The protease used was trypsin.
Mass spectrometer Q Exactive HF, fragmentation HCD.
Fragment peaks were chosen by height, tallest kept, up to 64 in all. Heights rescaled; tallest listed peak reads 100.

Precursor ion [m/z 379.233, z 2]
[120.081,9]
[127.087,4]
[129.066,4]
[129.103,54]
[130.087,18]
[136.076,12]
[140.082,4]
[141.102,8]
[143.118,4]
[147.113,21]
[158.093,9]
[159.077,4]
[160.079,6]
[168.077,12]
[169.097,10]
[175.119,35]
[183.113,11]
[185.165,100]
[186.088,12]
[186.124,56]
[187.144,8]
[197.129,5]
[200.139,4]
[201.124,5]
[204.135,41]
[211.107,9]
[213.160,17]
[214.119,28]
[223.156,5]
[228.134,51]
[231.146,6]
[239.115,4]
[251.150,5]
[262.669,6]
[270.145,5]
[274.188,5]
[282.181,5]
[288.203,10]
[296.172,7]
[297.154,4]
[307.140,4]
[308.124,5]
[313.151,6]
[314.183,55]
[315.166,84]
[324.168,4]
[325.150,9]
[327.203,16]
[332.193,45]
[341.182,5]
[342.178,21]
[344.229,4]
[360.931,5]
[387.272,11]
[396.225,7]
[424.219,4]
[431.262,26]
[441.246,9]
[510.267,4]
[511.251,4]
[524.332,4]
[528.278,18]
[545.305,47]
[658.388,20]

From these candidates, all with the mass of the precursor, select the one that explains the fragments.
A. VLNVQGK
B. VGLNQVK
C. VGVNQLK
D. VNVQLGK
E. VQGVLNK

VLNVQGK, candidate A. Count the b and y ions that match: 8 for A, 2 for B, 2 for C, 5 for D and 3 for E.

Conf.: 99%
Matched peaks: a2 = 185.165 | y3-NH3 = 315.166 | y2-H2O = 186.124 | y3-H2O = 314.183 | y1-H2O = 129.103 | LN internal = 228.134 | y5 = 545.305 | y3 = 332.193 | y2 = 204.135 | NV internal = 214.119 | y4 = 431.262 | y1 = 147.113 | NVQ internal = 342.178 | y6 = 658.388 | y1-NH3 = 130.087 | y5-NH3 = 528.278 | b2 = 213.160 | b3 = 327.203 | QG internal = 186.088 | QG-CO internal = 158.093 | LN-CO internal = 200.139